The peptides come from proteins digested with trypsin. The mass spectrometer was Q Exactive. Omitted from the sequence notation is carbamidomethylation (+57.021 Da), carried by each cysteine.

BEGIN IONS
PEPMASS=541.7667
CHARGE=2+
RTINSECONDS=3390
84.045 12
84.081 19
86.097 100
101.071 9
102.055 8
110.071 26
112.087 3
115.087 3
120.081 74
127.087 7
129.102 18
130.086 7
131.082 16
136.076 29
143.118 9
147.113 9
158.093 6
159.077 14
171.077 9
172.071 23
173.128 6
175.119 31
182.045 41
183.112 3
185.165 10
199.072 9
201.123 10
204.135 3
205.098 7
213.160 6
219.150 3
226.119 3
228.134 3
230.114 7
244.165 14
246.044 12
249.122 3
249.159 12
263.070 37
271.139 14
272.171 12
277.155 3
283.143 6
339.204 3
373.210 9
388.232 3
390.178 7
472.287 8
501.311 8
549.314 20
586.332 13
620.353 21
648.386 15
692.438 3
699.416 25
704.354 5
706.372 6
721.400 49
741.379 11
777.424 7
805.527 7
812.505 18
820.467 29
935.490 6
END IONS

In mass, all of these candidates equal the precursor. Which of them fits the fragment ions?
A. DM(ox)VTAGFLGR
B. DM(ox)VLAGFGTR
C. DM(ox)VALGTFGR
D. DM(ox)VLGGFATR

Result: A, DM(ox)VTAGFLGR. Matched b and y fragment ions: 6 for A, 4 for B, 4 for C and 4 for D.

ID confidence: firm, 98%
Peak identities:
m/z 175.119: y1
m/z 549.314: y5
m/z 620.353: y6
m/z 721.400: y7
m/z 820.467: y8
m/z 263.070: b2
m/z 158.093: y1-NH3
m/z 199.072: b2-CH4SO
m/z 230.114: internal-TAG
m/z 86.097: immonium L/I
m/z 112.087: immonium R-NH3
m/z 120.081: immonium F